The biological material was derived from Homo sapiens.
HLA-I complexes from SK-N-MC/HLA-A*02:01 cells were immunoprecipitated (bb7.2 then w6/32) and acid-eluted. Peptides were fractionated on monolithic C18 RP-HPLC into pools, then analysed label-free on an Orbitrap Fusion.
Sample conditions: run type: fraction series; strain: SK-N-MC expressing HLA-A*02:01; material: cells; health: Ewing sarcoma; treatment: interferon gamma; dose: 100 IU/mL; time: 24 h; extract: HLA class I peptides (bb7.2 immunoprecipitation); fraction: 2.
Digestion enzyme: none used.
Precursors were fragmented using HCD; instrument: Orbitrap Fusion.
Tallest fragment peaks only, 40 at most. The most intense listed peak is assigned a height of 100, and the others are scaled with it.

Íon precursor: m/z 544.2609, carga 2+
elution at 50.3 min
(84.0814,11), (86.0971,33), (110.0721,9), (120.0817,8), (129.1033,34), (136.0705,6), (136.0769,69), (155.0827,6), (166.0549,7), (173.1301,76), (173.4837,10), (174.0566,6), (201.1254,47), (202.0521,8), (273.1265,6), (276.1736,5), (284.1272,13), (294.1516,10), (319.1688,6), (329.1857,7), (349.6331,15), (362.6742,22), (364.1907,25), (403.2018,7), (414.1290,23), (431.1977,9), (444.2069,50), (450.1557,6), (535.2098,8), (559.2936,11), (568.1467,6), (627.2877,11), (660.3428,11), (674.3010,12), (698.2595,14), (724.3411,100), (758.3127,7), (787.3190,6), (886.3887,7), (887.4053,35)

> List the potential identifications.
- SIYPGEFKM[Oxidation]	99%

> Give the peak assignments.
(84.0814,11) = imm. K-NH3, (86.0971,33) = imm. L/I, (110.0721,9) = n/a, (120.0817,8) = imm. F, (129.1033,34) = n/a, (136.0705,6) = n/a, (136.0769,69) = imm. Y, (155.0827,6) = internal-PG, (166.0549,7) = y1, (173.1301,76) = a2, (173.4837,10) = n/a, (174.0566,6) = n/a, (201.1254,47) = b2, (202.0521,8) = n/a, (273.1265,6) = n/a, (276.1736,5) = internal-FK, (284.1272,13) = internal-PGE, (294.1516,10) = y2, (319.1688,6) = n/a, (329.1857,7) = n/a, (349.6331,15) = n/a, (362.6742,22) = y6++, (364.1907,25) = b3, (403.2018,7) = n/a, (414.1290,23) = n/a, (431.1977,9) = internal-PGEF, (444.2069,50) = y7++, (450.1557,6) = n/a, (535.2098,8) = n/a, (559.2936,11) = internal-PGEFK, (568.1467,6) = n/a, (627.2877,11) = y5, (660.3428,11) = y6-CH4SO, (674.3010,12) = n/a, (698.2595,14) = n/a, (724.3411,100) = y6, (758.3127,7) = n/a, (787.3190,6) = n/a, (886.3887,7) = n/a, (887.4053,35) = y7

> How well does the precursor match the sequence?
The calculated m/z equals 544.2601; accordingly, the error equals +1.5 ppm.